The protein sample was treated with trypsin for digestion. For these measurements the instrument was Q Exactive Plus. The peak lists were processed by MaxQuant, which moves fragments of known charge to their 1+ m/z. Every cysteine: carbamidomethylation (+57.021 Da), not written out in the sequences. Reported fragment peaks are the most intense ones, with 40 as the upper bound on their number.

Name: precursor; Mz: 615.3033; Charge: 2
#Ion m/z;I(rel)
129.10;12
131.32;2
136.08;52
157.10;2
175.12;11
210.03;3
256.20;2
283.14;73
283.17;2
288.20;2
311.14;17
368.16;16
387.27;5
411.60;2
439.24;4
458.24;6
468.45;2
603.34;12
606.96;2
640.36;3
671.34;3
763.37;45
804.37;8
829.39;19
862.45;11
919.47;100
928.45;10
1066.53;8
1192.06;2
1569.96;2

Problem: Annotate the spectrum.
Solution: 175.12 y1 +R, 288.20 y2 +I, 387.27 y3 +V, 603.34 y5 +TD, 763.37 y6 +C, 862.45 y7 +V, 919.47 y8 +G, 1066.53 y9 +F, 311.14 b2 +YF, 368.16 b3 +G, 283.14 a2, 129.10 internal GV-CO, 157.10 internal GV, 136.08 immonium Y

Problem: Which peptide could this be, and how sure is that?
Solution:
1. YFGVCTDVIR (0.99)

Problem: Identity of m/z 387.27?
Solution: m/z 387.27 is due to y3, that is, the last 3 residues (VIR), charge 1+.

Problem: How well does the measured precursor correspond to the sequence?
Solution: Error in ppm: +0.8 (calculated m/z 615.3028).